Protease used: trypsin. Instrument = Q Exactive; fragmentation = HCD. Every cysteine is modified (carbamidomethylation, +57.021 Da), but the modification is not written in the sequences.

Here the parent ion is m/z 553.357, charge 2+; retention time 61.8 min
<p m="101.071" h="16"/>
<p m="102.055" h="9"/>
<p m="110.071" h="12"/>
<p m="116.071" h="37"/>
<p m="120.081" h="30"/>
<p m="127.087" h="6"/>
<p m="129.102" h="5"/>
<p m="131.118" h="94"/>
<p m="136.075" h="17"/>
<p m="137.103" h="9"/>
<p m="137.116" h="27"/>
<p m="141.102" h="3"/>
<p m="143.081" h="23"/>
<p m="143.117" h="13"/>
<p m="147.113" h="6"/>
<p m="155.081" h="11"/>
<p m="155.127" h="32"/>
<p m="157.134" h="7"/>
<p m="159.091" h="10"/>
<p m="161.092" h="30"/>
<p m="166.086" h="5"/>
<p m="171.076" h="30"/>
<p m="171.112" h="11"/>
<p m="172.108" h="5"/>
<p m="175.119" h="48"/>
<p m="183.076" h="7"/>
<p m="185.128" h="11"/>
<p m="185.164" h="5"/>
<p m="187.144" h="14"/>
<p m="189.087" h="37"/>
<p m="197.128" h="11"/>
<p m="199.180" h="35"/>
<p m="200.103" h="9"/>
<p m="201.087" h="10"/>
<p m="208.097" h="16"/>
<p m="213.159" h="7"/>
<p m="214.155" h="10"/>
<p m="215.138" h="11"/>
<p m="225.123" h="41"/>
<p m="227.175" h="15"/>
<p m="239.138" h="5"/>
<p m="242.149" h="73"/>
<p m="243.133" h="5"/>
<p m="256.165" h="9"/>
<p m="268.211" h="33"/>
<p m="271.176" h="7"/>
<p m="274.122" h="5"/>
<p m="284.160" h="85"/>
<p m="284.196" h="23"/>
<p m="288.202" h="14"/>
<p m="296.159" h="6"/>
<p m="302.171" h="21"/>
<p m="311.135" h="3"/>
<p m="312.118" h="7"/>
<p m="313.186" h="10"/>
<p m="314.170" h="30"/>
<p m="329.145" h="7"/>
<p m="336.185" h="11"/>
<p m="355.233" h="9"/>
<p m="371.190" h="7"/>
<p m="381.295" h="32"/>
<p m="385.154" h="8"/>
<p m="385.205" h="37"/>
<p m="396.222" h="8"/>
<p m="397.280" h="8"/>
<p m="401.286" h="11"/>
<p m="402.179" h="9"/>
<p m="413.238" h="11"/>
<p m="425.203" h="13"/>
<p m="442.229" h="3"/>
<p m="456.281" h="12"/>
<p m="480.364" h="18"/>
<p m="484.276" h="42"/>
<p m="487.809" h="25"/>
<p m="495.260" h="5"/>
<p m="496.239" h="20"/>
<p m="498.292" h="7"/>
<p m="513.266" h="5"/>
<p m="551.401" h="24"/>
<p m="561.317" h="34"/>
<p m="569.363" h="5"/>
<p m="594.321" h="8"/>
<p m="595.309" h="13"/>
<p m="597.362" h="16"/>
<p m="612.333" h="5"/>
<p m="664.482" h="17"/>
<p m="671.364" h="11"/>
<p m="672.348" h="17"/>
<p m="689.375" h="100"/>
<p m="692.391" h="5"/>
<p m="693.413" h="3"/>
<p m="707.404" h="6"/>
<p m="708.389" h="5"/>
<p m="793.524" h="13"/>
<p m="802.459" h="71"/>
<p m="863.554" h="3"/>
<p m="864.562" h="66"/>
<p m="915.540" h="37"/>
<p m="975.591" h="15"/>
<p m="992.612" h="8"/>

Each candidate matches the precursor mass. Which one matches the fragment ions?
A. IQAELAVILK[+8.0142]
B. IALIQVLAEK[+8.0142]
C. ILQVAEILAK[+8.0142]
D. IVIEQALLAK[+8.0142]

A, namely IQAELAVILK[+8.0142]. Matching the b and y ions to the spectrum gives 12 for A, 3 for B, 4 for C and 3 for D.

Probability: 99%
Fragment annotation: 155.13 = y(1) | 268.21 = y(2) | 381.30 = y(3) | 480.36 = y(4) | 551.40 = y(5) | 664.48 = y(6) | 793.52 = y(7) | 864.56 = y(8) | 992.61 = y(9) | 242.15 = b(2) | 313.19 = b(3) | 442.23 = b(4) | 137.12 = y(1)-H2O | 975.59 = y(9)-NH3 | 487.81 = y(9)-H2O++ | 225.12 = b(2)-NH3 | 296.16 = b(3)-NH3 | 425.20 = b(4)-NH3 | 707.40 = b(7)-H2O | 708.39 = b(7)-NH3 | 214.16 = a(2) | 284.20 = internal LAV | 311.14 = internal QAE-H2O | 314.17 = internal AEL | 329.15 = internal QAE | 385.21 = internal AELA | 397.28 = internal LAVI | 413.24 = internal ELAV | 101.07 = Imm-Q | 102.06 = Imm-E